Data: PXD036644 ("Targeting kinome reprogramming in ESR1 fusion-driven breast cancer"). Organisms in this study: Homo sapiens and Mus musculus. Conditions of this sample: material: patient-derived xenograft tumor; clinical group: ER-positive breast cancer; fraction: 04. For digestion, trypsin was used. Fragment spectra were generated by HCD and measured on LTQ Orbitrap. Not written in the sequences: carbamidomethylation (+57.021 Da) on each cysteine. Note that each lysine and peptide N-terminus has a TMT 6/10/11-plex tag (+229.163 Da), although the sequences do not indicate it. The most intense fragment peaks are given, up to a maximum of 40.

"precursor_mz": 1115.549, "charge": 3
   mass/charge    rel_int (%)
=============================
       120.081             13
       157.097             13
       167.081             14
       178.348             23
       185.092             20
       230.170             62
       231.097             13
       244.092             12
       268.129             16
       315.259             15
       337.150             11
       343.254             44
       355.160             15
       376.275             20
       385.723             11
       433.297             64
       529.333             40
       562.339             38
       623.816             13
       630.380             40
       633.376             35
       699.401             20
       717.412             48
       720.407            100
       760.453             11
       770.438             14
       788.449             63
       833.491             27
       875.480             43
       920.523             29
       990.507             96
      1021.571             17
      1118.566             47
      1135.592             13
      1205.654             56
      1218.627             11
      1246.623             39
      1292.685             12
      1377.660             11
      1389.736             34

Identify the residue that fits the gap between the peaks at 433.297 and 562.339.
The spacing comes out at 129.042. That corresponds to glutamate (E), residue mass 129.043.

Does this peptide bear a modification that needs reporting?
None to report.

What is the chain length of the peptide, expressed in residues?
It has 27 residues.

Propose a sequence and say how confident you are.
#1 LWTSASDQQMTEFSNPSPSTSISAEGK [almost certain]

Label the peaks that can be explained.
y1 at 376.275, y2 at 433.297, y3 at 562.339, y4 at 633.376, y5 at 720.407, y6 at 833.491, y7 at 920.523, y8 at 1021.571, y10 at 1205.654, y11 at 1292.685, y12 at 1389.736, b1 at 343.254, b2 at 529.333, b3 at 630.380, b4 at 717.412, b5 at 788.449, b6 at 875.480, b7 at 990.507, b8 at 1118.566, b9 at 1246.623, b10 at 1377.660, b4-H2O at 699.401, b5-H2O at 770.438, a1 at 315.259, a5 at 760.453, a9 at 1218.627, internal-PS-CO at 157.097, internal-PS-H2O at 167.081, internal-PS at 185.092, internal-TE at 231.097, internal-DQ at 244.092, imm. F at 120.081, intact tag at 230.170

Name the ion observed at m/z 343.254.
The ion b1 gives the peak at m/z 343.254; it corresponds to the first residue (L), charge 1+.

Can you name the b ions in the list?
b1, b2, b3, b4, b5, b6, b7, b8, b9 and b10.